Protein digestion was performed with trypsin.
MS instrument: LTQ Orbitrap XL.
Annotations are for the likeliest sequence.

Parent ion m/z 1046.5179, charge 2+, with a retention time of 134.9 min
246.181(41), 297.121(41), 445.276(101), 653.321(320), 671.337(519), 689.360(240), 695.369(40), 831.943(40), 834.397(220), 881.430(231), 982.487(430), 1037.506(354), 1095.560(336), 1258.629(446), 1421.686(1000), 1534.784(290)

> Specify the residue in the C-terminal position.
Lysine, symbol K.

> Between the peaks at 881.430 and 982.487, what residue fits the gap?
The residue matching the gap of 101.057 is threonine (T), residue mass 101.048.

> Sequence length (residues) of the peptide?
The peptide has 18 residues.

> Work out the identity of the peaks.
m/z 246.181: y2 +VK
m/z 445.276: y4 +AQ
m/z 695.369: y6 +SY
m/z 881.430: y8 +GE
m/z 982.487: y9 +T
m/z 1095.560: y10 +L
m/z 1258.629: y11 +Y
m/z 1421.686: y12 +Y
m/z 1534.784: y13 +I
m/z 831.943: y14++ +K
m/z 671.337: b6
m/z 834.397: b7 +Y
m/z 297.121: b3-H2O
m/z 653.321: b6-H2O
m/z 1037.506: p-H2O++

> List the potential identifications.
EGQDKIYYLTGESYAQVK (99%)